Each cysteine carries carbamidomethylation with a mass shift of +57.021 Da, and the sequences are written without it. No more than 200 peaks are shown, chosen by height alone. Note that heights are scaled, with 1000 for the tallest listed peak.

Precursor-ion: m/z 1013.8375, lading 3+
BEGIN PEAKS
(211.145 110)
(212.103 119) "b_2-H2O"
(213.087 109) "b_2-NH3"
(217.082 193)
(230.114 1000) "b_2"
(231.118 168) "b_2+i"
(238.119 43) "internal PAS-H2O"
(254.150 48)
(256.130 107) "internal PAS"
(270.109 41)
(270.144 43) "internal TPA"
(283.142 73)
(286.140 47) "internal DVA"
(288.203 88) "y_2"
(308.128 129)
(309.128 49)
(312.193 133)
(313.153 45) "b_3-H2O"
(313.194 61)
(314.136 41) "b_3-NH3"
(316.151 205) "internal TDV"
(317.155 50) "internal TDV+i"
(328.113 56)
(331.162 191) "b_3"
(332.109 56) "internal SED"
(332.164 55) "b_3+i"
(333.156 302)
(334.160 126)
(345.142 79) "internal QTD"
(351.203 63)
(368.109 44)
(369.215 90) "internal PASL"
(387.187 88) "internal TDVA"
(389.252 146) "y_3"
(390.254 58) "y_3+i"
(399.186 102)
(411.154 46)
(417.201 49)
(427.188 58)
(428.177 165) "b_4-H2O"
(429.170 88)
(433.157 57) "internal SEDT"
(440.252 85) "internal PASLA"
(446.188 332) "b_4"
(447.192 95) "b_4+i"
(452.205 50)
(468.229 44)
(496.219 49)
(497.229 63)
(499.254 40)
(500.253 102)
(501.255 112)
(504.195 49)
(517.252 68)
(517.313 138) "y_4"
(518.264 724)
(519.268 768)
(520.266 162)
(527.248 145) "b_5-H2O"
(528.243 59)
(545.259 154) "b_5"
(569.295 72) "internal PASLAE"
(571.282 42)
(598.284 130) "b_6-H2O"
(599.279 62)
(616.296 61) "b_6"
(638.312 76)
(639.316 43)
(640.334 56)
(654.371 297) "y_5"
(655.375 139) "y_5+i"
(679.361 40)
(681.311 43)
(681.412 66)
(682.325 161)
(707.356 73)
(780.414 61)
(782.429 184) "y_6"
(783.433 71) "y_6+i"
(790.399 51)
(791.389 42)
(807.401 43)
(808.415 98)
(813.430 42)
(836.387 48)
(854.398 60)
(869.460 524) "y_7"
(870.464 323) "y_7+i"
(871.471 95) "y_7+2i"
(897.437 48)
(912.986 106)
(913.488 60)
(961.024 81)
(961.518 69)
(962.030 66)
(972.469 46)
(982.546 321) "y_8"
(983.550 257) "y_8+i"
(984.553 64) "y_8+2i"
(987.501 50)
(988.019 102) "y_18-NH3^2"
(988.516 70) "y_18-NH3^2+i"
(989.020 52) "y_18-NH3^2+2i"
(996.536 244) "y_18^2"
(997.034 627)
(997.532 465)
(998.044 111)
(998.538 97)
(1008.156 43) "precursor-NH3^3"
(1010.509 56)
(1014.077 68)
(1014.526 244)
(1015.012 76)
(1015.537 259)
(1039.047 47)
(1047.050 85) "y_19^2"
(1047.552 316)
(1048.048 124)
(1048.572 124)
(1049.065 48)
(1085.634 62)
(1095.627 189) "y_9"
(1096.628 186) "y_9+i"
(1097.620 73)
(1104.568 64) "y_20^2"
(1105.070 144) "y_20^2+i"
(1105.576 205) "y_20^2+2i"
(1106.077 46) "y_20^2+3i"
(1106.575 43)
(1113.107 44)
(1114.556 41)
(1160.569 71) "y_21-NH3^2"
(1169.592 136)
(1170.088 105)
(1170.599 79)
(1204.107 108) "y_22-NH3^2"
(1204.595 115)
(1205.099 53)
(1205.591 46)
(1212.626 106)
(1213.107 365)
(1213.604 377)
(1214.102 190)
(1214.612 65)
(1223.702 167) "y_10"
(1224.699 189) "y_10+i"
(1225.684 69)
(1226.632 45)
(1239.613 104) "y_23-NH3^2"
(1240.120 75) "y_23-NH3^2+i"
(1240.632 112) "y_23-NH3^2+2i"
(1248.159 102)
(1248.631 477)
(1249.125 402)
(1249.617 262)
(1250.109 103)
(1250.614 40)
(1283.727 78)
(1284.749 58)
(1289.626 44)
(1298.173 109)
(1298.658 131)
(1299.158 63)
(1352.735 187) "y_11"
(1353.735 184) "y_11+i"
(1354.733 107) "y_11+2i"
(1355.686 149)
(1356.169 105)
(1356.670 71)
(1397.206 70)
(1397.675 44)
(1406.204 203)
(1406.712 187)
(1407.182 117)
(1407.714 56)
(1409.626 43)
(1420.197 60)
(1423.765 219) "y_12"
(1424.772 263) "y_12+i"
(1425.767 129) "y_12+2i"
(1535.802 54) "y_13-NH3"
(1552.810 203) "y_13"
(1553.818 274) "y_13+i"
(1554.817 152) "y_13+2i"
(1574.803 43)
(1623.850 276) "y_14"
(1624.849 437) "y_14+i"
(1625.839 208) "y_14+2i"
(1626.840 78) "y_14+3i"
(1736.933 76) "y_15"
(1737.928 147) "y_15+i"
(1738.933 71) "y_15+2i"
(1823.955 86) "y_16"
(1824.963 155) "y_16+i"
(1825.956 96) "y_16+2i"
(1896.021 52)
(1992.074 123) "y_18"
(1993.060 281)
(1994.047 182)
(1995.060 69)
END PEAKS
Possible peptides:
1. TQTDVASEDTPASLAEAEQLLSQHQTIR	99%
Mass error: +3.8 ppm
Matched intensity: 47%
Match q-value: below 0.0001
Precursor neutral mass: 3038.491 Da

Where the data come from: Proteins were digested with trypsin. These spectra were measured on Q Exactive HF.